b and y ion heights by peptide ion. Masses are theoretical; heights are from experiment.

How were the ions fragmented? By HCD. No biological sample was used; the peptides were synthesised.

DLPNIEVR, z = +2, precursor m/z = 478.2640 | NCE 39
175.1190 29 y1
229.1183 8 b2
274.1874 67 y2
364.2085 18 y6^2+
403.2299 26 y3
440.2140 1 b4
516.3140 43 y4
553.2980 3 b5
630.3569 100 y5
727.4097 100 y6

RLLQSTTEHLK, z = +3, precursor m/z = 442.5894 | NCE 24
147.1128 96 y1
256.1712 36 b4^2+
260.1969 22 y2
299.6872 12 b5^2+
364.7005 14 y6^2+
383.2765 84 b3
397.2558 24 y3
408.2165 17 y7^2+
472.2458 20 y8^2+
511.3351 88 b4
526.2984 36 y4
528.7878 92 y9^2+
533.7856 25 b9^2+
590.3276 22 b10^2+
598.3671 46 b5
627.3461 100 y5
728.3937 48 y6
815.4258 63 y7
943.4843 14 y8

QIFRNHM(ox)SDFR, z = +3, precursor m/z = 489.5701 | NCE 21
175.1190 2 y1
242.1499 11 b2
322.1874 100 y2
336.1445 2 y5^2+
398.7143 7 b6^2+
404.6740 3 y6^2+
472.2320 13 b7^2+
524.2463 14 y4
539.7460 5 y8^2+
573.2615 72 b9^2+
613.2802 76 y9^2+
659.3624 1 b5
669.8222 15 y10^2+
671.2817 9 y5
796.4213 2 b6
808.3406 1 y6

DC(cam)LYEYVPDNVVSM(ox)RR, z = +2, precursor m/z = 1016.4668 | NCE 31
175.1190 34 y1
276.0649 56 b2
331.2201 9 y2
389.1489 69 b3
478.2555 2 y3
545.2771 25 y9^2+
552.2123 28 b4
594.8113 7 y10^2+
664.3559 3 y5
676.3430 20 y11^2+
681.2549 47 b5
740.8643 4 y12^2+
822.3959 9 y13^2+
844.3182 37 b6
877.4672 32 y7
878.9380 3 y14^2+
943.3866 29 b7
958.9533 100 y15^2+
1089.5470 18 y9
1188.6154 4 y10
1643.7847 3 y13

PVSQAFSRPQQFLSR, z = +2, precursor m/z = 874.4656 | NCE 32
175.1190 65 y1
197.1284 40 b2
284.1605 9 b3
412.2191 7 b4
483.2562 10 b5
613.8174 11 b11^2+
687.3517 9 b12^2+
873.4577 35 b8
875.4734 100 y7
1226.6277 10 b11
1573.8121 10 b14